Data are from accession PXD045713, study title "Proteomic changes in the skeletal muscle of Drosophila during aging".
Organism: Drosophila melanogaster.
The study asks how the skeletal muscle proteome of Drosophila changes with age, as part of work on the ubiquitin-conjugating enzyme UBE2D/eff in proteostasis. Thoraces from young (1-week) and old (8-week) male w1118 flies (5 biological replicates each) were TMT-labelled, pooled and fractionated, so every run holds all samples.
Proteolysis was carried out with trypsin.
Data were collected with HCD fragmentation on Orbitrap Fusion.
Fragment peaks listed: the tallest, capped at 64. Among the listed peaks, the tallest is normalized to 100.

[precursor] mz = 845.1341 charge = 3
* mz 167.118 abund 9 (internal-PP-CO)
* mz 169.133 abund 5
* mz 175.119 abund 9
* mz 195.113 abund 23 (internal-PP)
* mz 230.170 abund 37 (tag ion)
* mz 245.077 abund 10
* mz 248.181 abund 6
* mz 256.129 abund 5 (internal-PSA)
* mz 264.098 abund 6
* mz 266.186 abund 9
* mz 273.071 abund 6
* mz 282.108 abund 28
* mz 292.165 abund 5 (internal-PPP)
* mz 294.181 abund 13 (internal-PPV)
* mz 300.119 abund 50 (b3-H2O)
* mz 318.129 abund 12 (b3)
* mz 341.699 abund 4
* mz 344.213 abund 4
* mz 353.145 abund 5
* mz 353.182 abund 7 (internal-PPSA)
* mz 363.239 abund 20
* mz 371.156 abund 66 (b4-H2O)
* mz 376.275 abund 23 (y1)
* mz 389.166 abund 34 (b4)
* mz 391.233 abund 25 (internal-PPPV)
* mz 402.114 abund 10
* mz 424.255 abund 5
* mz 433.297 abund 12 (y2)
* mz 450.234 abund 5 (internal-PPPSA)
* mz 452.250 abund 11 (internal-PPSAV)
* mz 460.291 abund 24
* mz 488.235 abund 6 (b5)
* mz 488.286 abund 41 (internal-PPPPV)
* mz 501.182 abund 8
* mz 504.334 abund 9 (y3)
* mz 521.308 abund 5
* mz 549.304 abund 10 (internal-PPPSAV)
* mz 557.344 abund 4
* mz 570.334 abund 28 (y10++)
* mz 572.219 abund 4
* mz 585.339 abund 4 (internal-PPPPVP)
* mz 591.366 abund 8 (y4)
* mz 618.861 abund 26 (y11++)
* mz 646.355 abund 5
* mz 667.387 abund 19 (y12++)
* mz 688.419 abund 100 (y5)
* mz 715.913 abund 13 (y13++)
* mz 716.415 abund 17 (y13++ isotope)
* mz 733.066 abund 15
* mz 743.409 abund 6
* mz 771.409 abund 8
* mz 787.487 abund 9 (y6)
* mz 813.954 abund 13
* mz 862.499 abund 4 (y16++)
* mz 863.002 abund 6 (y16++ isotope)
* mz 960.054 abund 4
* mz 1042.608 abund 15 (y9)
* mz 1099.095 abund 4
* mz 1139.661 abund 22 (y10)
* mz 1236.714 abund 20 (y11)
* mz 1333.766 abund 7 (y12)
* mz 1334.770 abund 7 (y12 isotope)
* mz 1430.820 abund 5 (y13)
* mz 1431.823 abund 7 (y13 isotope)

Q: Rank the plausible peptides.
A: [Acetyl]-SSTAVQPPPPVPPPPPSAVPSAGK[TMT6plex] [almost certain]

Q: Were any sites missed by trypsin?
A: Missed cleavages: none.

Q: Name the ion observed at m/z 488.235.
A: The m/z 488.235 peak is b5, meaning the first 5 residues (SSTAV), charge 1+.